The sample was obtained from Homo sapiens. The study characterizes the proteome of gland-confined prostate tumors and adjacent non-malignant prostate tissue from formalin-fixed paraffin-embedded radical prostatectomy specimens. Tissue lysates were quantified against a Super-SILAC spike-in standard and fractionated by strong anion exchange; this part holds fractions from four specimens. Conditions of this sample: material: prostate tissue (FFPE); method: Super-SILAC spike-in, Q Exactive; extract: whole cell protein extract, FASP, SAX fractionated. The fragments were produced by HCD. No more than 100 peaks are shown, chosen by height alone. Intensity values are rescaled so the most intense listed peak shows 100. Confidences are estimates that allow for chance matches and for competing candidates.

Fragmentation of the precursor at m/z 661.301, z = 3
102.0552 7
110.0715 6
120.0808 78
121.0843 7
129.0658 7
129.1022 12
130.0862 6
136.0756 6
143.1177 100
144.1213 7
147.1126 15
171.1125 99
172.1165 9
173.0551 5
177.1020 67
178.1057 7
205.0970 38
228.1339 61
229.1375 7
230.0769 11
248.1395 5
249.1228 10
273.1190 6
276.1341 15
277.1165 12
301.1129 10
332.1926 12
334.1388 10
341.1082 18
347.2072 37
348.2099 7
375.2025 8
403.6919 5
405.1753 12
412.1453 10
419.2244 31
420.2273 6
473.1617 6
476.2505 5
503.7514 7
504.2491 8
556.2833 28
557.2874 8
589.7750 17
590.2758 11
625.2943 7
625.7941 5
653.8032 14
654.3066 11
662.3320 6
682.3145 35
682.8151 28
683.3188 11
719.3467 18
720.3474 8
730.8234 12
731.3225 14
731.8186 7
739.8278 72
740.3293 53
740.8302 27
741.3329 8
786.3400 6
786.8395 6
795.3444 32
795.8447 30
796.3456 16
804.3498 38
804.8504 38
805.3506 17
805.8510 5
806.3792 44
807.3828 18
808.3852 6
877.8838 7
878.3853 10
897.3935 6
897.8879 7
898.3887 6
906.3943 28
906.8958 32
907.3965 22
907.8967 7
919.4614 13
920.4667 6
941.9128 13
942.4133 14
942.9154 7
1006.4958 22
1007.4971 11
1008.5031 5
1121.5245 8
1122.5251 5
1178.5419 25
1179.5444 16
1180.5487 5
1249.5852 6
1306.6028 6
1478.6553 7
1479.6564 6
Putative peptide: VAGFEDGGAGDSLSYHSGQK
How sure: 0.99
Next best: -
Modified residues: none | Monoisotopic mass: 1980.8813 Da | Bonds covered: 18 of 19 | Species: Homo sapiens
Marked peaks:
imm(E) 102.0552
imm(H) 110.0715
imm(F) 120.0808
imm(F)+i 121.0843
internal AG 129.0658
y1-18 129.1022
y1-17 130.0862
imm(Y) 136.0756
a2 143.1177
a2+i 144.1213
y1 147.1126
b2 171.1125
b2+i 172.1165
internal DG 173.0551
internal GF-28 177.1020
internal GF-28+i 178.1057
internal GF 205.0970
b3 228.1339
b3+i 229.1375
internal DGG 230.0769
internal FE-28 249.1228
internal SGQ 273.1190
internal AGF 276.1341
internal FE 277.1165
internal DGGA 301.1129
y3 332.1926
internal GFE 334.1388
a4 347.2072
a4+i 348.2099
b4 375.2025
y7(2+) 403.6919
internal AGFE 405.1753
y4 419.2244
y4+i 420.2273
a5 476.2505
y9(2+) 503.7514
b5 504.2491
y5 556.2833
y5+i 557.2874
y11(2+) 589.7750
y11(2+)+i 590.2758
y12(2+) 625.2943
y12(2+)+i 625.7941
y13(2+) 653.8032
y13(2+)+i 654.3066
y14(2+) 682.3145
y14(2+)+i 682.8151
y14(2+)+2i 683.3188
y6 719.3467
y6+i 720.3474
y15-18(2+) 730.8234
y15-18(2+)+i 731.3225
y15-18(2+)+2i 731.8186
y15(2+) 739.8278
y15(2+)+i 740.3293
y15(2+)+2i 740.8302
y15(2+)+3i 741.3329
b9-18 786.3400
y16-18(2+) 795.3444
y16-18(2+)+i 795.8447
y16-18(2+)+2i 796.3456
b9 804.3498
b9+i 805.3506
y7 806.3792
y7+i 807.3828
y7+2i 808.3852
y17(2+) 877.8838
y17(2+)+i 878.3853
y18-18(2+) 897.3935
y18-17(2+) 897.8879
y18-17(2+)+i 898.3887
y18(2+) 906.3943
y18(2+)+i 906.8958
y18(2+)+2i 907.3965
y18(2+)+3i 907.8967
y8 919.4614
y8+i 920.4667
y19(2+) 941.9128
y19(2+)+i 942.4133
y19(2+)+2i 942.9154
y9 1006.4958
y9+i 1007.4971
y9+2i 1008.5031
y10 1121.5245
y10+i 1122.5251
y11 1178.5419
y11+i 1179.5444
y11+2i 1180.5487
y12 1249.5852
y13 1306.6028
y15 1478.6553
y15+i 1479.6564